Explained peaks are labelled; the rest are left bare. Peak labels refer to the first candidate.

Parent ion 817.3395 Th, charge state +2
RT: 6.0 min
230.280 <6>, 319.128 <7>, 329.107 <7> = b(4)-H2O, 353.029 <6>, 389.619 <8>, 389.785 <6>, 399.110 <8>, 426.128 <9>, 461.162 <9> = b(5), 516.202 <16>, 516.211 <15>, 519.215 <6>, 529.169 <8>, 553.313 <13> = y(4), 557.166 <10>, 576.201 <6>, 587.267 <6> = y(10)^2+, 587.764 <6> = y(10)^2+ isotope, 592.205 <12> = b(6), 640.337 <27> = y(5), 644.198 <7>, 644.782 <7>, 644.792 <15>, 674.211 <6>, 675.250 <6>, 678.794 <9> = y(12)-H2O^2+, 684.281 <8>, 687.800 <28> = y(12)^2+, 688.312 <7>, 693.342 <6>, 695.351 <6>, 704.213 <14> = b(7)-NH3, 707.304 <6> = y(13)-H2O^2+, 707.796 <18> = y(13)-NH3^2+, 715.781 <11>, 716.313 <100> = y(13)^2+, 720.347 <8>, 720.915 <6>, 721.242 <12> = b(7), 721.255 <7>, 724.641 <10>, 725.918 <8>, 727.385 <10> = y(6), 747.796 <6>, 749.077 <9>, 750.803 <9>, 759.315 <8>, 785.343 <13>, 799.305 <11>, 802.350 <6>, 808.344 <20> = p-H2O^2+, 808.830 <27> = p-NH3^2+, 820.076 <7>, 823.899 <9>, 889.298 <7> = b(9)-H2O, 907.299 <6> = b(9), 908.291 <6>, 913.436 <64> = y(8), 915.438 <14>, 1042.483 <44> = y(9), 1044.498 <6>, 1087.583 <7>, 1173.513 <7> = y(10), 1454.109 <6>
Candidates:
1. SDGSNMEGESSYSKR - 0.99
Mods: none; Molecular formula: C63H100N20O29S; Theoretical neutral mass: 1632.6686 Da; Error: -2.5 ppm; Share of listed intensity explained: 57%; From protein: Seminal vesicle secretory protein 4 (Svs4, P18419); Position in protein: 88-102; Species: Mus musculus; Residues whose order the peaks leave open: S1-D2, S4-N5, G8-E9, Y12-R15

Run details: Organism of origin: Mus musculus. The sample: material: muscle; extract: endogenous peptide extract. The peptides were analyzed without enzymatic digestion. Acquired on timsTOF HT.